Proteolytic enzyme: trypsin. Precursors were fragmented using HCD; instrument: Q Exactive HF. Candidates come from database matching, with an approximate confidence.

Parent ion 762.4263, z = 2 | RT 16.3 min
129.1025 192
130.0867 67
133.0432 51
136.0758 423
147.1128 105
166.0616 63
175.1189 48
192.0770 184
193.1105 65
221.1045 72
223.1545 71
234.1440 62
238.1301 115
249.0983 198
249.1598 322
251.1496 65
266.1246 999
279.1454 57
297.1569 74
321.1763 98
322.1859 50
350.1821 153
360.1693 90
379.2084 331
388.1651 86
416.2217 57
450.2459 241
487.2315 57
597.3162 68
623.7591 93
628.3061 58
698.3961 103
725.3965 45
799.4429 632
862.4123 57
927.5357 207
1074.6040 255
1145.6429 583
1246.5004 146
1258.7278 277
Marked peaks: 266.1246 b2; 799.4429 y7; 1145.6429 y10; 379.2084 b3; 1258.7278 y11; 1074.6040 y9; 450.2459 b4; 927.5357 y8; 238.1301 a2; 698.3961 y12^2+; 223.1545 internal HI-CO; 597.3162 b5; 251.1496 internal HI; 322.1859 internal HIA; 175.1189 y1
Top hit: [Carbamidomethyl]-AHIAFKPTVAQQR
Match confidence: 60%
Alternative assignments: AH[Carbamidomethyl]IAFKPTVAQQR (25%)
Localization is not certain.